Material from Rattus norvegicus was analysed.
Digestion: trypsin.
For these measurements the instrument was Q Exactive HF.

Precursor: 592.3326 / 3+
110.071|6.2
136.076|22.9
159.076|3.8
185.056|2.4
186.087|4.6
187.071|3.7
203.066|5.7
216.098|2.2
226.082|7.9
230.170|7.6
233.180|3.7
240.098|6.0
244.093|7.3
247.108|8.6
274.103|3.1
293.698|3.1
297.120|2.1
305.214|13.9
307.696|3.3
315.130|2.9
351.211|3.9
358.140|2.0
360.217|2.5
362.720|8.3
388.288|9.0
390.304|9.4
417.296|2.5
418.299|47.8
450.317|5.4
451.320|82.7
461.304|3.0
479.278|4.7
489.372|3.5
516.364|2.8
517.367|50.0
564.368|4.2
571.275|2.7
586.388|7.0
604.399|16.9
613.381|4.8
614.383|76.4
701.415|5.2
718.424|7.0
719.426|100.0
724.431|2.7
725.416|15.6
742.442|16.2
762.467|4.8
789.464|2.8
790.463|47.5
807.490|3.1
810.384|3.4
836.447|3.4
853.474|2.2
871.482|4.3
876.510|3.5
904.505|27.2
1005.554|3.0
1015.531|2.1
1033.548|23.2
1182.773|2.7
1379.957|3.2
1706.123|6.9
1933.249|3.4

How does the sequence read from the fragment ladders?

For the precursor at m/z 592.3326 in charge state 3+, the neutral mass is 1773.976 Da.

y ladder, read from the C-terminal end, beginning with water plus a proton (19.018):
y1 451.320: +432.302 = K(+304.21)
y2 614.383: +163.063 = Y
y3 742.442: +128.059 = Q
y4 871.482: +129.040 = E
Step from the last y ion to MH+: 903.50 = a gap, not read here

b series, N-terminal end first, starting from the mass of a proton (1.007):
b1 418.299: +417.292 = L/I with the terminal +304.21
b2 517.367: +99.068 = V
b3 604.399: +87.032 = S
b4 719.426: +115.027 = D
b5 790.463: +71.037 = A
b6 904.505: +114.042 = N
b7 1033.548: +129.043 = E
Step from the final b ion to the whole peptide (MH+ - H2O): 723.42 = a gap, not read here

Result: [TMTpro]-LVSDANEQYK[TMTpro], 1773.976 Da (calculated). These steps cannot tell L from I.

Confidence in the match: secure
Fragment matches:
m/z 451.320: y1 +K[TMTpro]
m/z 614.383: y2 +Y
m/z 307.696: y2++
m/z 742.442: y3 +Q
m/z 871.482: y4 +E
m/z 418.299: b1 +[TMTpro]-L
m/z 517.367: b2 +V
m/z 604.399: b3 +S
m/z 719.426: b4 +D
m/z 790.463: b5 +A
m/z 904.505: b6 +N
m/z 1033.548: b7 +E
m/z 724.431: y3-H2O
m/z 725.416: y3-NH3
m/z 853.474: y4-H2O
m/z 586.388: b3-H2O
m/z 701.415: b4-H2O
m/z 1015.531: b7-H2O
m/z 390.304: a1
m/z 489.372: a2
m/z 762.467: a5
m/z 876.510: a6
m/z 1005.554: a7
m/z 159.076: int DA-CO
m/z 185.056: int SD-H2O
m/z 186.087: int AN
m/z 187.071: int DA
m/z 203.066: int SD
m/z 216.098: int NE-CO
m/z 226.082: int NE-H2O
m/z 244.093: int NE
m/z 274.103: int SDA
m/z 297.120: int ANE-H2O
m/z 315.130: int ANE
m/z 136.076: immonium Y
m/z 305.214: intact tag